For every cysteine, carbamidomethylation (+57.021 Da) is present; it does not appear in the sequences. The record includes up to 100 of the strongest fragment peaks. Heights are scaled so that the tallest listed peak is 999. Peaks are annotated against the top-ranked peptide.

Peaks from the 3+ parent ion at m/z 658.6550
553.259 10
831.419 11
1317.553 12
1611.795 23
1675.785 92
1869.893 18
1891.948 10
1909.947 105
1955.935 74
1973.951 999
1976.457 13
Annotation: {"y15": 1675.785, "y15-CH4SO": 1611.795, "p": 1973.951}
Rank 1: NAIHTYTQAGSHM(ox)AAK(lac)GK [doubtful, 25%] / NAIHTYTQAGSHM(ox)AAKGK(lac) [doubtful, 5%] / something unlisted [leaning, 70%]
Precursor neutral mass: 1972.943 Da

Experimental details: The sample under study is from Mus musculus. Conditions of this sample: material: kidney. The proteins underwent trypsin digestion. Run on timsTOF Pro. Note that fragments of known charge are reported as if singly charged.